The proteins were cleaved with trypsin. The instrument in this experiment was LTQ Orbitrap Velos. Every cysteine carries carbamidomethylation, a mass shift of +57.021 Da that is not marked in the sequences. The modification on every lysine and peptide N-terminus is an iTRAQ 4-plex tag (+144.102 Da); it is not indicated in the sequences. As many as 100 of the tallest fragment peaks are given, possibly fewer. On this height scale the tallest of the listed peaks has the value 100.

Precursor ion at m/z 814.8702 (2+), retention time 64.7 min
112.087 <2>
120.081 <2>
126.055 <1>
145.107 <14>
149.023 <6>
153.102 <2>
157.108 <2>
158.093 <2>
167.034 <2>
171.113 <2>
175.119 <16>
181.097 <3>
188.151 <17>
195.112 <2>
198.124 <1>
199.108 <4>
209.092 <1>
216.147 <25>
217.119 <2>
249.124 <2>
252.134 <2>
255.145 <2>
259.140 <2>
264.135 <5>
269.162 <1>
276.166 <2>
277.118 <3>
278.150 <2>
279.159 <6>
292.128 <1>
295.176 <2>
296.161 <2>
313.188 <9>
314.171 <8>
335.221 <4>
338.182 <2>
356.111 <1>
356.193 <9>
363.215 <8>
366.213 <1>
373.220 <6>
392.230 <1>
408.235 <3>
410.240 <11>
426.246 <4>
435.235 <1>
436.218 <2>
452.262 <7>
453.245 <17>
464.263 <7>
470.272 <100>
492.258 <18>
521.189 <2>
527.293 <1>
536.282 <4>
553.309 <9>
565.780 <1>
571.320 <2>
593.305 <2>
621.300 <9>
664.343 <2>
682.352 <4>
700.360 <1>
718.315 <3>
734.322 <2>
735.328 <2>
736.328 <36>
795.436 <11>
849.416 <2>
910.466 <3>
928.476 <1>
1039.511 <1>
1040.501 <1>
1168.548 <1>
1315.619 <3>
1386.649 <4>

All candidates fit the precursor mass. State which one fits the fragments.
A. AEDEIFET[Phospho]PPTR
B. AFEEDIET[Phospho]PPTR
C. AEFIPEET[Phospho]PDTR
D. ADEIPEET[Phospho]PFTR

The peptide is AFEEDIET[Phospho]PPTR (B). Matched b and y ions stand at 7 for A, 10 for B, 4 for C and 3 for D.

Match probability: 0.99
Interpreted peaks: 112.087 = imm(R-NH3); 120.081 = imm(F); 145.107 = cleaved tag; 157.108 = y1-H2O; 158.093 = y1-NH3; 171.113 = internal-PT-CO; 175.119 = y1; 181.097 = internal-PT-H2O; 188.151 = a1; 195.112 = internal-PP; 199.108 = internal-PT; 216.147 = b1; 249.124 = internal-FE-CO; 259.140 = y2-NH3; 276.166 = y2; 277.118 = internal-FE; 278.150 = internal-PPT-H2O; 296.161 = internal-PPT; 335.221 = a2; 356.193 = y3-NH3; 363.215 = b2; 373.220 = y3; 452.262 = y4-H2O; 453.245 = y4-NH3; 464.263 = a3; 470.272 = y4; 492.258 = b3; 521.189 = internal-FEED; 553.309 = y5-H3PO4; 593.305 = a4; 621.300 = b4; 682.352 = y6-H3PO4; 718.315 = b5-H2O; 736.328 = b5; 795.436 = y7-H3PO4; 849.416 = b6; 910.466 = y8-H3PO4; 1039.511 = y9-H3PO4; 1040.501 = y9-H3PO4 isotope; 1168.548 = y10-H3PO4; 1315.619 = y11-H3PO4